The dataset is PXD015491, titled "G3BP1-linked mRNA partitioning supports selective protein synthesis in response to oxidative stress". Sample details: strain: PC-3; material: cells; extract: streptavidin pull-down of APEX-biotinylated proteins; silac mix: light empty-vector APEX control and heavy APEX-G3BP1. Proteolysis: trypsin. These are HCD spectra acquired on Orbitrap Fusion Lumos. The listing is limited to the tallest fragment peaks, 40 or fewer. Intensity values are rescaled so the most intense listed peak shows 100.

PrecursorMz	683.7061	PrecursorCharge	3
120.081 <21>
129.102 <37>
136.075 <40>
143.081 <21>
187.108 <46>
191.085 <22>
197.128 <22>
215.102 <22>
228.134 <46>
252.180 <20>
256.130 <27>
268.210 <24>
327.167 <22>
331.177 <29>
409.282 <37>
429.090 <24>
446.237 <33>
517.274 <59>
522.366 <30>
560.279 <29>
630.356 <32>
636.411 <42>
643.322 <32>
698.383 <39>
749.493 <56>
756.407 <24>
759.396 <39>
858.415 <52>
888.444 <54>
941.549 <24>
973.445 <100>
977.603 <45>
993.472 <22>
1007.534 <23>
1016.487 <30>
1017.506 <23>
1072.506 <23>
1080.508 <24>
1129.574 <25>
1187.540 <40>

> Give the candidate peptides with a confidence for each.
- LPVVIGGLLDVDC[Carbamidomethyl]SEDVIK[Label:13C(6)15N(2)] (prob. 99%)

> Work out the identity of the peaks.
  268.210 y2+
  698.383 y6+
  858.415 y7+
  973.445 y8+
  1072.506 y9+
  1187.540 y10+
  409.282 b4+
  522.366 b5+
  636.411 b7+
  749.493 b8+
  977.603 b10+
  228.134 int IGG

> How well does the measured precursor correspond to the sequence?
Against the calculated m/z of 683.7058, the error is +0.5 ppm.